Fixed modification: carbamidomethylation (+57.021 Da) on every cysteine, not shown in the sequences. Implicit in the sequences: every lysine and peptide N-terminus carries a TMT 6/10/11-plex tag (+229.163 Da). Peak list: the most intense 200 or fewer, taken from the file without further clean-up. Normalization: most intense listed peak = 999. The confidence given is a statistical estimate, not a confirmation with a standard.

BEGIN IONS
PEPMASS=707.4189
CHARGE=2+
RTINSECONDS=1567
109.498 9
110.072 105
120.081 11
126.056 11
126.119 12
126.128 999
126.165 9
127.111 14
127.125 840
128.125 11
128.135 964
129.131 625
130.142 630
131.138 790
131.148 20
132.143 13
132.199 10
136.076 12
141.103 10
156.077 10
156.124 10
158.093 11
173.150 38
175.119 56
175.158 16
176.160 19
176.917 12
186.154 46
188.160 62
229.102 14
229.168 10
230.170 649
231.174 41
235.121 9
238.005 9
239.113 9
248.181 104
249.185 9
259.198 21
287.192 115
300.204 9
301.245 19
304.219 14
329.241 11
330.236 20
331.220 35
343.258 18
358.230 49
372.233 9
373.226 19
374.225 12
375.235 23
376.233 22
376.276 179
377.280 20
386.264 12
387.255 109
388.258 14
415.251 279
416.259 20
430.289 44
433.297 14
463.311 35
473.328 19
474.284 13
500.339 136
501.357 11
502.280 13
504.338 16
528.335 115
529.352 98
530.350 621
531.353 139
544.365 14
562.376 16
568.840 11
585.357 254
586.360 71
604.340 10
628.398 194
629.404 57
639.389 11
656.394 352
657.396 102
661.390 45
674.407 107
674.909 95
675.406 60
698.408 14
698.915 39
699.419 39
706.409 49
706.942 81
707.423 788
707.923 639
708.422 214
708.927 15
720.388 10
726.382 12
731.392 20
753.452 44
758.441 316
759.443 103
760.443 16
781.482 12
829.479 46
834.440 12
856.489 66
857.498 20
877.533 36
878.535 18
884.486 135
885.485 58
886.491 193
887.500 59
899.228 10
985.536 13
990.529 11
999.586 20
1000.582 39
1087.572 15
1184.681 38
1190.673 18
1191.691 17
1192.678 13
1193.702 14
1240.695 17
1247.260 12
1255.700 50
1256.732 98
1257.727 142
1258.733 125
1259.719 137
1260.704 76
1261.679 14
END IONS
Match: GQIGAPMPGK - very strong
PTMs: only the fixed ones
Chemical formula: C57[13C]8H110N14[15N]2O16S
Calculated mass: 1412.8216 Da
Cleavages seen: 9 of 9
Protein: Pyruvate carboxylase, mitochondrial (PC, P11498)
Taxon: Homo sapiens
Neutral mass: 1412.823 Da
Annotation:
y1	376.276
y2	433.297
y3	530.350
y4	661.390
y5	758.441
y6	829.479
y8	999.586
b1	287.192
b2	415.251
b3	528.335
b4	585.357
b5	656.394
b6	753.452
b7	884.486
a1	259.198
a2	387.255
a3	500.339
a5	628.398
a7	856.489
parent-H2O^2	698.408
parent^2	707.423
int. PM	229.102
tag ion	230.170
tag reporter	126.119
tag reporter	126.128
tag reporter	127.125
tag reporter	128.125
tag reporter	128.135
tag reporter	129.131
tag reporter	130.142
tag reporter	131.138
tag reporter	131.148
tag reporter iso1	132.143
tag ion iso1	231.174
y1 iso1	377.280
a2 iso1	388.258
y3 iso1	531.353
b4 iso1	586.360
a5 iso1	629.404
b5 iso1	657.396
parent^2 iso1	707.923
parent^2 iso2	708.422
parent^2 iso3	708.927
y5 iso1	759.443
y5 iso2	760.443
a7 iso1	857.498
b7 iso1	885.485

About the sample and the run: The sample is from Homo sapiens. Sample conditions: run type: fraction series; material: synovial tissue; mixed groups: rheumatoid arthritis pools and osteoarthritis pools; extract: high pH reversed-phase peptide fraction. Proteins were subjected to digestion with trypsin. Acquired on Q Exactive with HCD.